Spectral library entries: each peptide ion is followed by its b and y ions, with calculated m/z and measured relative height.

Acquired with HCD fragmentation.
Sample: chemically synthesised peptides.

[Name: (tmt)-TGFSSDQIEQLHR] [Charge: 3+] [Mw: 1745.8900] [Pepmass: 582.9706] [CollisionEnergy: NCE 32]
# mz	Relative intensity	Ion
156.593	200	y2^2
175.119	3201	y1
213.135	100	y3^2
277.164	300	y4^2
312.178	3401	y2
331.218	400	b1
341.685	700	y5^2
388.239	1400	b2
398.227	900	y6^2
425.262	2400	y3
462.257	400	y7^2
519.770	400	y8^2
535.308	5298	b3
553.320	4399	y4
563.286	200	y9^2
622.340	3899	b4
682.363	10000	y5
709.372	2700	b5
786.896	100	b12^2
795.447	3799	y6
824.399	4900	b6
923.506	700	y7
952.457	4900	b7
1038.533	400	y8
1065.541	500	b8
1125.565	100	y9
1194.584	400	b9
1322.643	200	b10
1435.727	100	b11

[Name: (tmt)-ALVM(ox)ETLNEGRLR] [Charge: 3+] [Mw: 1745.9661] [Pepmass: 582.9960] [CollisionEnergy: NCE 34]
# mz	Relative intensity	Ion
175.119	7998	y1
251.166	7402	y4^2
288.203	1801	y2
301.207	3401	b1
315.688	1100	y5^2
372.709	1600	y6^2
414.291	5898	b2
429.251	1899	y7^2
479.775	10000	y8^2
501.326	1600	y4
513.360	8901	b3
544.296	1500	y9^2
630.368	900	y5
660.395	2000	b4
730.392	900	b11^2
744.411	2100	y6
786.935	800	b12^2
789.438	2300	b5
857.495	700	y7
890.485	700	b6

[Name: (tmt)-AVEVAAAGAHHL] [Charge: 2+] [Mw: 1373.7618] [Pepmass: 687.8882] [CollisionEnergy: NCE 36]
# mz	Relative intensity	Ion
269.161	10000	y2
301.207	1801	b1
400.276	1400	b2
406.220	1801	y3
477.257	200	y4
529.318	2700	b3
534.278	400	y5
553.811	3301	b10^2
605.315	600	y6
622.341	1801	b11^2
628.387	2900	b4
676.353	300	y7
699.424	3401	b5
747.390	300	y8
770.461	3501	b6
841.498	2500	b7
846.458	300	y9
898.520	4700	b8
969.557	7900	b9
1074.569	200	y11
1106.616	1500	b10

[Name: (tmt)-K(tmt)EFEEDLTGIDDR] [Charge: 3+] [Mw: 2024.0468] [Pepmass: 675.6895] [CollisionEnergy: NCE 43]
# mz	Relative intensity	Ion
175.119	7798	y1
290.146	10000	y2
294.218	600	b1^2
358.739	2100	b2^2
405.173	500	y3
496.794	1100	b4^2
518.257	100	y4
561.316	900	b5^2
575.278	700	y5
587.428	300	b1
618.829	5898	b6^2
675.371	400	b7^2
676.326	900	y6
716.471	300	b2
725.895	100	b8^2
754.406	200	b9^2
789.410	1200	y7
904.437	300	y8
992.582	100	b4
1033.480	200	y9
1162.522	100	y10
1236.651	300	b6
1309.591	100	y11

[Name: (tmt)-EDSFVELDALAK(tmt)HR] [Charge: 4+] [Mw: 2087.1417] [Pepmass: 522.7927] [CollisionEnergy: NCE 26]
# mz	Relative intensity	Ion
175.119	400	y1
308.870	200	y6^3
312.178	100	y2
335.222	200	y3^2
370.740	700	y4^2
384.907	700	y8^3
427.282	800	y5^2
427.921	300	y9^3
460.944	600	y10^3
462.801	2400	y6^2
474.240	200	b2
520.314	7500	y7^2
561.272	2300	b3
576.856	6802	y8^2
641.377	10000	y9^2
690.912	2000	y10^2
708.340	6201	b4
764.446	100	y11^2
807.409	1700	b5
936.451	1100	b6

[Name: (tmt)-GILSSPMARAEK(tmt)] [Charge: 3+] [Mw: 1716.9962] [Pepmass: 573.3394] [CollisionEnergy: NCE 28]
# mz	Relative intensity	Ion
287.192	2700	b1
366.732	700	y4^2
376.276	4600	y1
400.276	4299	b2
402.250	800	y5^2
467.771	100	y6^2
505.318	4299	y2
513.360	3201	b3
516.297	2200	y7^2
559.813	1899	y8^2
571.831	4500	b9^2
576.355	8901	y3
600.392	3501	b4
603.329	3601	y9^2
607.350	600	b10^2
659.871	6899	y10^2
671.871	3101	b11^2
687.424	10000	b5
716.413	3201	y11^2
732.457	200	y4
915.517	2400	b7
986.554	1200	b8
1031.587	900	y7
1118.619	500	y8
1205.651	1000	y9
1318.735	300	y10

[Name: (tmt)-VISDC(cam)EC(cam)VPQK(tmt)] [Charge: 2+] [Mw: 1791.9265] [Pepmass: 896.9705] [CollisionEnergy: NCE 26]
# mz	Relative intensity	Ion
329.239	2800	b1
376.276	2400	y1
442.323	2400	b2
504.334	300	y2
529.355	600	b3
601.387	10000	y3
644.382	2800	b4
700.456	700	y4
732.855	200	y10^2
804.412	200	b5
860.486	1000	y5
933.455	900	b6
989.529	300	y6
1093.486	1801	b7
1149.559	2300	y7
1192.554	4900	b8
1264.586	600	y8
1351.618	1899	y9
1417.665	700	b10
1464.702	2000	y10